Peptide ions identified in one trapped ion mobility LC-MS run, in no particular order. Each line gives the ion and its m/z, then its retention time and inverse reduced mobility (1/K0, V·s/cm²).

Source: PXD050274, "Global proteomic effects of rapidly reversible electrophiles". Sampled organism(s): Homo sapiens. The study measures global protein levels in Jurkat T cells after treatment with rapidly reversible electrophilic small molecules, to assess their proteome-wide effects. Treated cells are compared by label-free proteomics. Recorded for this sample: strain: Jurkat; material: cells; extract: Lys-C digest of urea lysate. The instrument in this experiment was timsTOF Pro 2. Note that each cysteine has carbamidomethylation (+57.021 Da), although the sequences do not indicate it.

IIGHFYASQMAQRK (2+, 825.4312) RT 23.6 min; 1/K0 = 1.071
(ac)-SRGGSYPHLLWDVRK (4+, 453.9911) RT 31.0 min; 1/K0 = 0.725
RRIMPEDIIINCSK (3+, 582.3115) RT 28.7 min; 1/K0 = 0.806
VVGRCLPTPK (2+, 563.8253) RT 20.1 min; 1/K0 = 0.895
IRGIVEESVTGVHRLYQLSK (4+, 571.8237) RT 32.1 min; 1/K0 = 0.845
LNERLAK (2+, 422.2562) RT 14.9 min; 1/K0 = 0.759
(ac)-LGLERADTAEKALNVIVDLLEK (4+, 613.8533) RT 46.9 min; 1/K0 = 0.885
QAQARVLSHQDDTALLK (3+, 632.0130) RT 23.4 min; 1/K0 = 0.867
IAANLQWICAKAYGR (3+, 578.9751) RT 20.9 min; 1/K0 = 0.859
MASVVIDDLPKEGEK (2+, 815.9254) RT 29.7 min; 1/K0 = 1.062
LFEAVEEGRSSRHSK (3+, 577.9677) RT 18.9 min; 1/K0 = 0.834
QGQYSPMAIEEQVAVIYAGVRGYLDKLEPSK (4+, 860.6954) RT 56.5 min; 1/K0 = 1.020
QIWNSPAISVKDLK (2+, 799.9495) RT 33.5 min; 1/K0 = 1.068
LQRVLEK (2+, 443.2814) RT 16.5 min; 1/K0 = 0.778
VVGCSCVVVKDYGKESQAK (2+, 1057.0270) RT 21.4 min; 1/K0 = 1.219
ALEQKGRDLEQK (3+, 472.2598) RT 14.4 min; 1/K0 = 0.730
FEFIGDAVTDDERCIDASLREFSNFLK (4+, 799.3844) RT 53.2 min; 1/K0 = 1.010